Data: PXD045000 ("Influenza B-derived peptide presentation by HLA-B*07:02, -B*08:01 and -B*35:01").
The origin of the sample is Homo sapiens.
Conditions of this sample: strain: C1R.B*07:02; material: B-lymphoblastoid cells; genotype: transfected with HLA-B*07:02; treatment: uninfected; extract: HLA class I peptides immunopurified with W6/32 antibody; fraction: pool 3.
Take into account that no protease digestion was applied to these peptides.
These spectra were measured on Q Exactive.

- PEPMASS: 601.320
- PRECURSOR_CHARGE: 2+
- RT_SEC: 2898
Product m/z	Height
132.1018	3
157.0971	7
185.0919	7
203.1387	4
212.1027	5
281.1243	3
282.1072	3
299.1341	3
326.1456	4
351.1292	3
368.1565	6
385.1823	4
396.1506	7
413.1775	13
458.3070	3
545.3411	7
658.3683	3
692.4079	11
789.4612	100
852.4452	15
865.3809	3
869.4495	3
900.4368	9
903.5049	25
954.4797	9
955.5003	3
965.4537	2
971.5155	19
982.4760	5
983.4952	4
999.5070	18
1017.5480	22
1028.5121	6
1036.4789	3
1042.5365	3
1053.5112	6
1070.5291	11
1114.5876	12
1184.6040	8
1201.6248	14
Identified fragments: {"132.1018": "y1", "157.0971": "a2", "185.0919": "b2", "203.1387": "y2", "212.1027": "int(PN)", "281.1243": "b3-H2O", "282.1072": "b3-NH3", "299.1341": "b3", "326.1456": "int(PNN)", "385.1823": "a4", "396.1506": "b4-NH3", "413.1775": "b4", "458.3070": "y4", "545.3411": "y5", "658.3683": "int(PFSRVA)", "692.4079": "y6", "789.4612": "y7", "900.4368": "b8", "903.5049": "y8", "982.4760": "b9-NH3", "999.5070": "b9", "1017.5480": "y9", "1042.5365": "a10", "1053.5112": "b10-NH3", "1070.5291": "b10", "1201.6248": "prec"}
Proposed peptides:
- SPNNPFSRVAL (99%)
Monoisotopic mass: 1200.6251 Da | Explained intensity: 76% | Bond coverage: 9 of 10 | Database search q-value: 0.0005 | Protein's organism: Homo sapiens